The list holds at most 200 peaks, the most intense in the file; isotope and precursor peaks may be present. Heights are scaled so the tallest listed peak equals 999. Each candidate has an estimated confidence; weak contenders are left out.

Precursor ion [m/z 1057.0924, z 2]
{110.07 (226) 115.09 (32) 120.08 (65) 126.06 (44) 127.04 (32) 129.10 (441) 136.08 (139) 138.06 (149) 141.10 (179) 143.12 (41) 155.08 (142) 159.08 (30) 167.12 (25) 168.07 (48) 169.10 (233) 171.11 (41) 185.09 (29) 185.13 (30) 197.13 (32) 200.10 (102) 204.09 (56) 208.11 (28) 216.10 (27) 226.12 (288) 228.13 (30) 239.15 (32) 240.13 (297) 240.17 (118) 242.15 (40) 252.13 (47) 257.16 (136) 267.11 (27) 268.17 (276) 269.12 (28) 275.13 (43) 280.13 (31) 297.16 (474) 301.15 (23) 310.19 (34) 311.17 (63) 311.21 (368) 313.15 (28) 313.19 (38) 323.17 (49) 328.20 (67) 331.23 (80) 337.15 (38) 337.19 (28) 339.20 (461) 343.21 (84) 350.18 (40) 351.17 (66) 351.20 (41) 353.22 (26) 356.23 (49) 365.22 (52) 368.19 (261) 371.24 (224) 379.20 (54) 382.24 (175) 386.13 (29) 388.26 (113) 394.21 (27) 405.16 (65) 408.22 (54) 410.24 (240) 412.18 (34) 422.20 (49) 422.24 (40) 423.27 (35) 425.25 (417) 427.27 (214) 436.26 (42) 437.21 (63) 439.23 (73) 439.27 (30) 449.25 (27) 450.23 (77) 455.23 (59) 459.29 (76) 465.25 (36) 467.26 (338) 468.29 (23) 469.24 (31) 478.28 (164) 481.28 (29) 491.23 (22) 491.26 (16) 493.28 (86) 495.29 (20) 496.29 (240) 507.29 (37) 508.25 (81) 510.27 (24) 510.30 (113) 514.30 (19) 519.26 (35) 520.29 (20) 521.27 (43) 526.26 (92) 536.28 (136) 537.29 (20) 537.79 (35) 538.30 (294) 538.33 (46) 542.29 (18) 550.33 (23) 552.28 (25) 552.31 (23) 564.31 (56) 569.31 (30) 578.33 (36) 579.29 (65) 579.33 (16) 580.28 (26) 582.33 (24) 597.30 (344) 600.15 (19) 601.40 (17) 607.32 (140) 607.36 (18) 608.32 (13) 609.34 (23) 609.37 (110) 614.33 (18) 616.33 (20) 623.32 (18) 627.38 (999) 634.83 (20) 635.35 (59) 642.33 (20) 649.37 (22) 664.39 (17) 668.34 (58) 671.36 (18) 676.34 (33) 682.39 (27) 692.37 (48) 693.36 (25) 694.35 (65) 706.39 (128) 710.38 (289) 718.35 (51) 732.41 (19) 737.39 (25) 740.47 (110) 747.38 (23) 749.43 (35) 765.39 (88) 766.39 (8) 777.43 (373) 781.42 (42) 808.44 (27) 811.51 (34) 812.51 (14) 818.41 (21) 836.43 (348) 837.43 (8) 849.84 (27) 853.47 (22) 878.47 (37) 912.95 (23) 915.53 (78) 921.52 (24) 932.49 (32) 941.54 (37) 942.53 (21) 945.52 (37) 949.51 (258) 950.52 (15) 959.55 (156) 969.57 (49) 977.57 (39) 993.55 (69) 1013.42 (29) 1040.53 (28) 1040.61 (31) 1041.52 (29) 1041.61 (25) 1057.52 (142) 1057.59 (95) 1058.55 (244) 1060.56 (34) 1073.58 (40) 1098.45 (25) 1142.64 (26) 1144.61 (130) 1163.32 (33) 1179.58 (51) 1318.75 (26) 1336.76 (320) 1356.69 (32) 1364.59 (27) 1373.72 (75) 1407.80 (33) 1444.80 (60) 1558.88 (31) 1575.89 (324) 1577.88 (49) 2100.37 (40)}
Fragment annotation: [(141.10, "a2"), (169.10, "b2"), (185.13, "y2-H2O"), (200.10, "internal-AAG"), (208.11, "b3-H2O"), (226.12, "b3"), (240.13, "internal-PAA"), (242.15, "internal-GLA"), (257.16, "internal-AGK"), (268.17, "internal-PGL"), (297.16, "internal-AQP"), (301.15, "internal-ASAA"), (311.17, "internal-AAPA"), (311.21, "a4"), (313.19, "internal-LAQ"), (328.20, "internal-AAGK"), (331.23, "y3"), (337.19, "internal-PAAP"), (339.20, "b4"), (353.22, "internal-AAIP"), (368.19, "internal-AQPA"), (382.24, "a5"), (388.26, "y4"), (408.22, "internal-PAAPA"), (410.24, "b5"), (425.25, "internal-PAAGK"), (455.23, "internal-PAQAS"), (459.29, "y5"), (467.26, "internal-PGLAQ"), (496.29, "internal-PAAGKA"), (510.30, "a6"), (520.29, "b6-H2O"), (521.27, "b6-NH3"), (526.26, "internal-PAQASA"), (536.28, "internal-PAAPAQ"), (537.29, "internal-PAAPAQ iso1"), (538.30, "b6"), (564.31, "internal-PGLAQP"), (607.36, "a7"), (627.38, "y7"), (635.35, "b7"), (706.39, "b8"), (740.47, "y8"), (749.43, "a9"), (777.43, "b9"), (811.51, "y9"), (812.51, "y9 iso1"), (945.52, "b11"), (969.57, "y11"), (1040.61, "y12"), (1073.58, "b12"), (1144.61, "b13"), (1318.75, "y15-H2O"), (1336.76, "y15"), (1356.69, "b16-NH3"), (1373.72, "b16"), (1407.80, "y16"), (1575.89, "y18")]
Best hit: APGLAQPAAPAQASAAIPAAGKAL, confident
Modified residues: none
Formula: C94H157N27O28
Monoisotopic mass: 2112.1691 Da
Error: +0.5 ppm
Bond coverage: 17 of 23
Order not shown by the fragments: A1-P2, P10-A11, S14-A15, P18-A19, K22-L24

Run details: In terms of species, the sample is from Homo sapiens. Experimental condition: material: lung tumor tissue; clinical group: non-small cell lung carcinoma; extract: MHC class I immunoprecipitation (W6/32), eluted peptides. Undigested sample; no protease applied. The peptides were measured on orbitrap.